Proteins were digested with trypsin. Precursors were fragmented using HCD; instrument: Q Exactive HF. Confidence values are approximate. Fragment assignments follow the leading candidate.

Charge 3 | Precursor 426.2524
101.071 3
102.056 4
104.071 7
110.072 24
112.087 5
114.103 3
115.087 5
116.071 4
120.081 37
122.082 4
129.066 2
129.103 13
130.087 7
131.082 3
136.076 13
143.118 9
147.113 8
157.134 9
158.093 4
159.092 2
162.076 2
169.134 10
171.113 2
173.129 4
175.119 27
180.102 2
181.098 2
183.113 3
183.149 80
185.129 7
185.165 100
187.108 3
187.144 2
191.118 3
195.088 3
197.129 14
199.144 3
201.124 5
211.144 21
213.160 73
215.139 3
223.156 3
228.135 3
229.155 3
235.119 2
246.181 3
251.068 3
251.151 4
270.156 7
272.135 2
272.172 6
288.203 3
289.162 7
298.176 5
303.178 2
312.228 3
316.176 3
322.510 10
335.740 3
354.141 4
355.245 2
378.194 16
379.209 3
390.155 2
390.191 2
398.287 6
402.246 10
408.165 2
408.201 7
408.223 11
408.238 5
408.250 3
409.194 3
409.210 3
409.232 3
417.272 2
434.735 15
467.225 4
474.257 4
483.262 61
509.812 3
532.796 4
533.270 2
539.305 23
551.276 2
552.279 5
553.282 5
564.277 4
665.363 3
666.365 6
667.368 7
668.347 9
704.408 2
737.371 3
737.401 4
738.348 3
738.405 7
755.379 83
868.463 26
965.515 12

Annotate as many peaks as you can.
175.119: y1 +R, 289.162: y2 +N, 402.246: y3 +I, 539.305: y4 +H, 270.156: y4^2+, 668.347: y5 +E, 755.379: y6 +S, 378.194: y6^2+, 868.463: y7 +I, 434.735: y7^2+, 965.515: y8 +P, 483.262: y8^2+, 322.510: y8^3+, 532.796: y9^2+ +V, 213.160: b2 +VL, 312.228: b3 +V, 158.093: y1-NH3, 272.135: y2-NH3, 737.371: y6-H2O, 738.348: y6-NH3, 474.257: y8-H2O^2+, 185.165: a2, 169.134: VP-CO internal, 173.129: IS-CO internal, 183.113: IS-H2O internal, 183.149: PI-CO internal, 197.129: VP internal, 201.124: IS internal, 211.144: PI internal, 223.156: HI-CO internal, 228.135: IN internal, 251.151: HI internal, 298.176: PIS internal, 354.141: SEH internal, 467.225: ISEH internal, 564.277: PISEH internal, 102.056: immonium E, 110.072: immonium H, 112.087: immonium R-NH3

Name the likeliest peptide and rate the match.
VLVPISEHINR
Chance of being right: 0.99